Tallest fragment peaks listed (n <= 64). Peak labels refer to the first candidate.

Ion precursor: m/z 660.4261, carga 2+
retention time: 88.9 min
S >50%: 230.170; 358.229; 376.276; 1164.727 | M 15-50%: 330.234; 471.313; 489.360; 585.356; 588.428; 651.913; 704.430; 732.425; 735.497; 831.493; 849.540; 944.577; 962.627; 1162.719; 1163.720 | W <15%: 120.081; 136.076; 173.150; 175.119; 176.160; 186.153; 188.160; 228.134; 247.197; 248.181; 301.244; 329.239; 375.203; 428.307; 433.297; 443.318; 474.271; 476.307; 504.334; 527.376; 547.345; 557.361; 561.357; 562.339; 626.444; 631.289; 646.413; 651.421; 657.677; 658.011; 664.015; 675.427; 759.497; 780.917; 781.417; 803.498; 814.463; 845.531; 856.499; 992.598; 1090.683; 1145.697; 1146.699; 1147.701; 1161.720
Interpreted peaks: imm. F at 120.081, int(LN) at 228.134, cleaved tag at 230.170, a(1) at 330.234, b(1) at 358.229, int(LNF) at 375.203, y(1) at 376.276, a(2) at 443.318, b(2) at 471.313, int(LNFV) at 474.271, y(2) at 489.360, a(3) at 557.361, b(3) at 585.356, y(3) at 588.428, prec-H2O^2+ at 651.421, prec-NH3^2+ at 651.913, a(4) at 704.430, b(4) at 732.425, y(4) at 735.497, a(5) at 803.498, b(5)-NH3 at 814.463, b(5) at 831.493, y(5) at 849.540, b(6) at 944.577, y(6) at 962.627
Best candidate: [TMT6plex]-QLNFVLK[TMT6plex]
Confidence in the match: 0.99
Modified residues: a TMT 6/10/11-plex tag on the N-terminus and a TMT 6/10/11-plex tag on K7; Calculated monoisotopic mass: 1318.8379 Da; Precursor mass error: -0.2 ppm; Matched intensity: 66%; Cleavages seen: 6 of 6; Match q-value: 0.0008; Protein: Large ribosomal subunit protein uL22m (mRpL22, Q9VXB5); Position in protein: 124-130; Measured neutral mass: 1318.838 Da; Order taken from the database: none

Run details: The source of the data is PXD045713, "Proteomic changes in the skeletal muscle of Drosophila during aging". This one is from Drosophila melanogaster. Experimental condition: run type: fraction series; strain: w1118; material: thorax (skeletal muscle), male; mixed conditions: age 1 week and 8 weeks; fraction: 13. Proteins were subjected to digestion with trypsin. Spectra from Orbitrap Fusion, fragmentation method HCD.